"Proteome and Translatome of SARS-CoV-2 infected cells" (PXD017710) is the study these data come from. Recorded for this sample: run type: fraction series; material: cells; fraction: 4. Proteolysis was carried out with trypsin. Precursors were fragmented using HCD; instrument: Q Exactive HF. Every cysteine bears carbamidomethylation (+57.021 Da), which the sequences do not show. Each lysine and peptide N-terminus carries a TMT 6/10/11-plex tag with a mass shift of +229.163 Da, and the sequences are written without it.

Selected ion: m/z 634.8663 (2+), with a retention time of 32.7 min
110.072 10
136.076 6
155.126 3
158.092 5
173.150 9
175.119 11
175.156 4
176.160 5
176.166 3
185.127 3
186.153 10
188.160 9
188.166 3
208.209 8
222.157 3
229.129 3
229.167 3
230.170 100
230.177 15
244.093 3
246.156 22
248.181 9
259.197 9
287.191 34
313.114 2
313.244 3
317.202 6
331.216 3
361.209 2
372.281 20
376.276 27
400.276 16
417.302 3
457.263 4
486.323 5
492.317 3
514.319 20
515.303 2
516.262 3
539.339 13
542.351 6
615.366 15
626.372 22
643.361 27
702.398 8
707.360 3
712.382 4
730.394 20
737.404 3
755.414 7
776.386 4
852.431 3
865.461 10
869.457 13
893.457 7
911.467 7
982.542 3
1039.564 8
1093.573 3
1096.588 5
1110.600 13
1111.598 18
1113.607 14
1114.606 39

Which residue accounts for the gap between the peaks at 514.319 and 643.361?
The peaks are 129.042 apart, matching glutamate (E) with residue mass 129.043.

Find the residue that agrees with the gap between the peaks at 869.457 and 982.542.
Difference 113.085, in line with leucine or isoleucine (L/I) (residue mass 113.084).

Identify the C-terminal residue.
That is lysine (K).

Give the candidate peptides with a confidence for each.
#1 GINESYK | almost certain

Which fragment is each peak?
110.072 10 ?
136.076 6 Y immonium
155.126 3 ?
158.092 5 ?
173.150 9 ?
175.119 11 ?
175.156 4 ?
176.160 5 ?
176.166 3 ?
185.127 3 ?
186.153 10 ?
188.160 9 ?
188.166 3 ?
208.209 8 ?
222.157 3 ?
229.129 3 ?
229.167 3 ?
230.170 100 tag ion
230.177 15 ?
244.093 3 ?
246.156 22 ?
248.181 9 ?
259.197 9 a1
287.191 34 b1
313.114 2 ?
313.244 3 ?
317.202 6 ?
331.216 3 ?
361.209 2 ?
372.281 20 a2
376.276 27 y1
400.276 16 b2
417.302 3 ?
457.263 4 ?
486.323 5 a3
492.317 3 ?
514.319 20 b3
515.303 2 ?
516.262 3 ?
539.339 13 y2
542.351 6 ?
615.366 15 a4
626.372 22 y3
643.361 27 b4
702.398 8 a5
707.360 3 ?
712.382 4 b5-H2O
730.394 20 b5
737.404 3 y4-H2O
755.414 7 y4
776.386 4 ?
852.431 3 y5-NH3
865.461 10 a6
869.457 13 y5
893.457 7 b6
911.467 7 ?
982.542 3 y6
1039.564 8 ?
1093.573 3 ?
1096.588 5 ?
1110.600 13 ?
1111.598 18 ?
1113.607 14 ?
1114.606 39 ?

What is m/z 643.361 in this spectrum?
m/z 643.361 represents b4, namely the first 4 residues (GINE), charge 1+.

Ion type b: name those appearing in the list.
b1, b2, b3, b4, b5 and b6.

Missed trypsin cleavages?
No site was missed.

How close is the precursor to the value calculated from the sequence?
The m/z should be 634.8662 in theory, so the error is +0.2 ppm.